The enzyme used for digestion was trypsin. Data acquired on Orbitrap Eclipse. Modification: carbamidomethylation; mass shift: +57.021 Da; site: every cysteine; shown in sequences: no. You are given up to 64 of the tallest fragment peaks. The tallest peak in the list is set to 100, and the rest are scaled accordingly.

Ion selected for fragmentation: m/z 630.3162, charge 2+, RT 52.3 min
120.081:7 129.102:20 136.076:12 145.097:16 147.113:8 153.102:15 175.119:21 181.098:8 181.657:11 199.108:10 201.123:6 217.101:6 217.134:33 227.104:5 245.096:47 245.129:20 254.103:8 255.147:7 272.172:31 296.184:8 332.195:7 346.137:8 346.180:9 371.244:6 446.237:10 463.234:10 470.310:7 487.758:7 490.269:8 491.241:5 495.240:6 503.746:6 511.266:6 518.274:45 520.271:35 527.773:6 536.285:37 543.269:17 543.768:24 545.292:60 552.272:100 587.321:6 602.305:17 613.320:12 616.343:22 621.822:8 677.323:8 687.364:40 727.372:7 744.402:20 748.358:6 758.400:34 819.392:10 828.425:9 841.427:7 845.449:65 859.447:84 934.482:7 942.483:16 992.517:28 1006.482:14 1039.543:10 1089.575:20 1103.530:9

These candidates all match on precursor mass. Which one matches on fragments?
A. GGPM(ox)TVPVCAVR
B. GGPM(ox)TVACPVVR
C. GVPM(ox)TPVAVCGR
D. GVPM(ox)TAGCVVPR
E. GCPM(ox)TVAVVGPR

D, i.e. GVPM(ox)TAGCVVPR. b and y ions matched in the spectrum: 1 for A, 2 for B, 8 for C, 11 for D and 2 for E.

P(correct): 0.99
What each peak is:
m/z 129.10: a2
m/z 175.12: y1
m/z 255.15: y2-NH3
m/z 272.17: y2
m/z 371.24: y3
m/z 470.31: y4
m/z 503.75: y9 2+
m/z 520.27: y10-CH4SO 2+
m/z 543.27: y10-H2O 2+
m/z 552.27: y10 2+
m/z 687.36: y6
m/z 758.40: y7
m/z 859.45: y8
m/z 942.48: y9-CH4SO
m/z 1006.48: y9
m/z 1039.54: y10-CH4SO
m/z 1103.53: y10